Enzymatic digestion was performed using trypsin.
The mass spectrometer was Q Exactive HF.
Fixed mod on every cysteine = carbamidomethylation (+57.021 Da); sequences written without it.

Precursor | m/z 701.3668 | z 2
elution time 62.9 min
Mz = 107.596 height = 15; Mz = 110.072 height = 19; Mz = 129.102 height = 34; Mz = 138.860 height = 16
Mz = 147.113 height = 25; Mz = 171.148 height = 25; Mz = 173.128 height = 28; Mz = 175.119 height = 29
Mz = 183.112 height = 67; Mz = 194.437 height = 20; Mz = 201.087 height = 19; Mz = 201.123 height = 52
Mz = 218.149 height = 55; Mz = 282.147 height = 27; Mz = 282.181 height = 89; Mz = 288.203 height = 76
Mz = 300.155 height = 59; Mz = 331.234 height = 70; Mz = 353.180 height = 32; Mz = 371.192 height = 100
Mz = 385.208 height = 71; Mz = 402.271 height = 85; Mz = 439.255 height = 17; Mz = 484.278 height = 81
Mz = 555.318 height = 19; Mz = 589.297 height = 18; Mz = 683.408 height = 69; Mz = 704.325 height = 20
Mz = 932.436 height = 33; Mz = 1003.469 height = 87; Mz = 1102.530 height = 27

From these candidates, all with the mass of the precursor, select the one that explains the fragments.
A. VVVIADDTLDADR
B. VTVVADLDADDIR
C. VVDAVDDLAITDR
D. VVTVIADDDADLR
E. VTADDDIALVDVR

B, that is, VTVVADLDADDIR. Number of matched b and y ions: 2 for A, 8 for B, 3 for C, 6 for D and 2 for E.

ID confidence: very strong
Labelled peaks: 173.128 a2, 175.119 y1, 183.112 b2-H2O, 201.123 b2, 282.181 b3-H2O, 288.203 y2, 300.155 int. ADL, 385.208 int. VVAD, 589.297 y5, 704.325 y6, 932.436 y8, 1003.469 y9, 1102.530 y10